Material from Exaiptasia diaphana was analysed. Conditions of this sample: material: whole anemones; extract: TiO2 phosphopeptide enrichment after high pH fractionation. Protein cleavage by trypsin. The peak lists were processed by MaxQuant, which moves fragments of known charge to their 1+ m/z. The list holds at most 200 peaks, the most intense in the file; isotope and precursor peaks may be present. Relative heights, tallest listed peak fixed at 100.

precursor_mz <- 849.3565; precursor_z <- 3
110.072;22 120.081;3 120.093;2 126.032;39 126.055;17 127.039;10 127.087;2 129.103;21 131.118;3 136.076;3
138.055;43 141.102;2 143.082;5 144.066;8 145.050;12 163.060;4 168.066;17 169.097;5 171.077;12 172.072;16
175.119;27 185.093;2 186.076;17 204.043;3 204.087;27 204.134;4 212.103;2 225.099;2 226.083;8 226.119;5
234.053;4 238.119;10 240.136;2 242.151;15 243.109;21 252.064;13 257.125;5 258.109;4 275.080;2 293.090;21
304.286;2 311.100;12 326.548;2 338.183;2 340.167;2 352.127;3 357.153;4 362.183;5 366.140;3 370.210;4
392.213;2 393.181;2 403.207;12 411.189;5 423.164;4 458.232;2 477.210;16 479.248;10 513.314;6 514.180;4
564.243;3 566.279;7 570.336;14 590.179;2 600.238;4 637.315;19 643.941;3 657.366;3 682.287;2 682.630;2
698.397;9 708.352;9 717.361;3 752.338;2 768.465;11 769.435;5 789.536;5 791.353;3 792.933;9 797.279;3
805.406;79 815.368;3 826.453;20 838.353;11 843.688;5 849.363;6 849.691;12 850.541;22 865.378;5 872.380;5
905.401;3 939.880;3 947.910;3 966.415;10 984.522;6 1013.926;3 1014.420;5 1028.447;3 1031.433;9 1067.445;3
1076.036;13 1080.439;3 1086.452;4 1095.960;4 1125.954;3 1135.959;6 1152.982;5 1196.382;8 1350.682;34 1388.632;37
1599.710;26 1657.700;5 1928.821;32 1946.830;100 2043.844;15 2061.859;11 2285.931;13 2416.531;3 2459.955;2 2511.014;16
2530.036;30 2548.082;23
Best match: NGANGADGEAGEDGPAGNQGAQGPAGLR with a calcium ion in place of two protons (+37.947 Da) (unlocalised)
Probability: 40%
Observed mass: 2545.048 Da
Assignments: 1946.830 y21 | 1350.682 y15 | 1928.821 y21-H2O | 175.119 y1 | 243.109 b3 | 826.453 y9 | 172.072 b2 | 242.151 internal AGL | 2043.844 y22-H2O | 570.336 y6 | 2285.931 y25-H2O | 849.691 prec^3 iso1 | 2061.859 y22 | 698.397 y7 | 1031.433 y22^2 | 1196.382 b13 | 226.083 b3-NH3 | 849.363 prec^3 | 513.314 y5 | 257.125 internal QGA | 769.435 y8 | 226.119 internal GPA | 843.688 prec-NH3^3 | 872.380 y19-NH3^2 | 357.153 b4 | 258.109 internal GEA | 1086.452 y24-H2O^2 | 600.238 b7 | 752.338 y16^2 | 225.099 b3-H2O